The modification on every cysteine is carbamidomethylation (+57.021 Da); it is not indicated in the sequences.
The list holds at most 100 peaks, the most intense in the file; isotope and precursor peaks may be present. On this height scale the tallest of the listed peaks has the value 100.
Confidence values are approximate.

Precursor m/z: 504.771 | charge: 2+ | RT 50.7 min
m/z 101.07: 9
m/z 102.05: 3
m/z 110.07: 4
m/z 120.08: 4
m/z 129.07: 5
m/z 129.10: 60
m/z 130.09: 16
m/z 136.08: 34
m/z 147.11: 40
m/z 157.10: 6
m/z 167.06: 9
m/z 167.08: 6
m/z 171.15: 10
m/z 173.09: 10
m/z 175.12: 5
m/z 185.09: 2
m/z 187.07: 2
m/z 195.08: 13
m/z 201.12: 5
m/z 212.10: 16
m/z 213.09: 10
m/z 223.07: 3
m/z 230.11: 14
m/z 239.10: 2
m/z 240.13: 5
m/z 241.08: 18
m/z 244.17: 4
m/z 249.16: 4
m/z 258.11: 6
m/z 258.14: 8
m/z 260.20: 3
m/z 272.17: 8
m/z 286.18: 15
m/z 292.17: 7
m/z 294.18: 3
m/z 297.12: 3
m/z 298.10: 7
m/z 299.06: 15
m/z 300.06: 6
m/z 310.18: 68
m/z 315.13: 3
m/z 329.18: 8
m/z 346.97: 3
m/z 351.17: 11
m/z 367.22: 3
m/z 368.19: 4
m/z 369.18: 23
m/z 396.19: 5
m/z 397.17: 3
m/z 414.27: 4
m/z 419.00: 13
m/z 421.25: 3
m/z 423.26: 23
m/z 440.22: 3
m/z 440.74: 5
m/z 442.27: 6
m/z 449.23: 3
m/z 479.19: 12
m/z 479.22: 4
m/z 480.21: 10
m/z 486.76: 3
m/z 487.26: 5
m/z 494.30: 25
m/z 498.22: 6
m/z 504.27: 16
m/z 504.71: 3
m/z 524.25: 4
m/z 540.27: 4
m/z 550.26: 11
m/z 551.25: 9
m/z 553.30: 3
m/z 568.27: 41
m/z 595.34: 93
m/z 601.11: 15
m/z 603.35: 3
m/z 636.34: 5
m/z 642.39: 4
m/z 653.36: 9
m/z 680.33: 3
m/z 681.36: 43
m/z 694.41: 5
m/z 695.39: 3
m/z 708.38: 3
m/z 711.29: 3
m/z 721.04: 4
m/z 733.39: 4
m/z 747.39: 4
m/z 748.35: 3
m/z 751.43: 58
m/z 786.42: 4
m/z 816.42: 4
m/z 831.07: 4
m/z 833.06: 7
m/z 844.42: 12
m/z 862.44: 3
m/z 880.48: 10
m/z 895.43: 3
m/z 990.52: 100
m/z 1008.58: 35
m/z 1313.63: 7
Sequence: QEGVTALYK [almost certain, 99%]
Modified residues: none; Formula: C45H73N11O15; Calculated monoisotopic mass: 1007.5288 Da; Intensity explained: 56%; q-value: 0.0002; Source protein: Mitochondrial carnitine/acylcarnitine carrier protein (g.26507, A0A1B6GQQ0); Residues: 255-263; Observed mass: 1007.527 Da; Order taken from the database: none
Annotation:
* 147.11 = y1
* 310.18 = y2
* 423.26 = y3
* 494.30 = y4
* 595.34 = y5
* 694.41 = y6
* 751.43 = y7
* 880.48 = y8
* 440.74 = y8^2+
* 258.11 = b2
* 315.13 = b3
* 862.44 = b8
* 129.10 = y1-H2O
* 130.09 = y1-NH3
* 292.17 = y2-H2O
* 367.22 = y7-H2O^2+
* 241.08 = b2-NH3
* 297.12 = b3-H2O
* 298.10 = b3-NH3
* 396.19 = b4-H2O
* 397.17 = b4-NH3
* 498.22 = b5-NH3
* 568.27 = b6-H2O
* 681.36 = b7-H2O
* 844.42 = b8-H2O
* 230.11 = a2
* 157.10 = internal GV
* 173.09 = internal TA
* 187.07 = internal EG
* 201.12 = internal VT
* 240.13 = internal GVT-H2O
* 258.14 = internal GVT
* 286.18 = internal TAL
* 329.18 = internal GVTA
* 102.05 = immonium E
* 136.08 = immonium Y

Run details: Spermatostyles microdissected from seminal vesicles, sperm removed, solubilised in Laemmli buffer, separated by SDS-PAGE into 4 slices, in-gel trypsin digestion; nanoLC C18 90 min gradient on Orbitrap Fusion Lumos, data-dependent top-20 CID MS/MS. Sample details: organism: Cuerna striata; material: spermatostyles (pooled from several males); extract: SDS-PAGE gel slice, in-gel tryptic digest; fraction: gel slice 3. Proteins were digested with trypsin. These spectra were measured on Orbitrap Fusion Lumos.